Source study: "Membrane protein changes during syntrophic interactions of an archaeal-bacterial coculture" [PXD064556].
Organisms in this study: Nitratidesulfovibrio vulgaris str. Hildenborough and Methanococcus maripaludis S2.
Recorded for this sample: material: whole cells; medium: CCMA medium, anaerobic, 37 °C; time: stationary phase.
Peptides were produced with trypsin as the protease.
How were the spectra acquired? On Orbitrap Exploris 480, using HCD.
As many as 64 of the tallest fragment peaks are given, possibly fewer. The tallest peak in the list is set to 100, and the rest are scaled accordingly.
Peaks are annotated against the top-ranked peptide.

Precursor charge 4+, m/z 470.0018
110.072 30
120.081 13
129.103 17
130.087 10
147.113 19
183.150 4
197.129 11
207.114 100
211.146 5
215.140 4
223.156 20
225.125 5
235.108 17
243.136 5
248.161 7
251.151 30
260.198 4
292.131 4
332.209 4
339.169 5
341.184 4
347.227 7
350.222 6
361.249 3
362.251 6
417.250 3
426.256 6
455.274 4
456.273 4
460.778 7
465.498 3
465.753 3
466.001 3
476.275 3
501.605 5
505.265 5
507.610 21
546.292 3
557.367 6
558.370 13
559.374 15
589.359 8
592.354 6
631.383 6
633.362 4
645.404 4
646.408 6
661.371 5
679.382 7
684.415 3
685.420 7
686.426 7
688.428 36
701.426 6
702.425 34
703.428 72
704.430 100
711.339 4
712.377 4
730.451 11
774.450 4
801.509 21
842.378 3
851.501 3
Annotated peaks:
- 507.610: y13^3
- 147.113: y1
- 129.103: y1-18
- 130.087: y1-17
- 339.169: b3-18
- 225.125: b2-17
- 505.265: y5
- 633.362: y6
- 465.753: prec-18^4 iso1
- 466.001: prec-18^4 iso2
- 465.498: prec-18^4
Call: QLDPYRTQLEKAETGK [0.90]
Mods: none
Elemental formula: C81H133N23O28
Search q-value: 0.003
Source protein: Negative regulator of flagellin synthesis (flgM, Q72EP6)
Location: 9-24
Observed mass: 1875.978 Da
Probably co-isolated: HLVIESLK (2+), giving b2 251.151, y2 260.198, b3 350.222, y4 476.275, y5 589.359, b6 679.382, y6 688.428, y7 801.509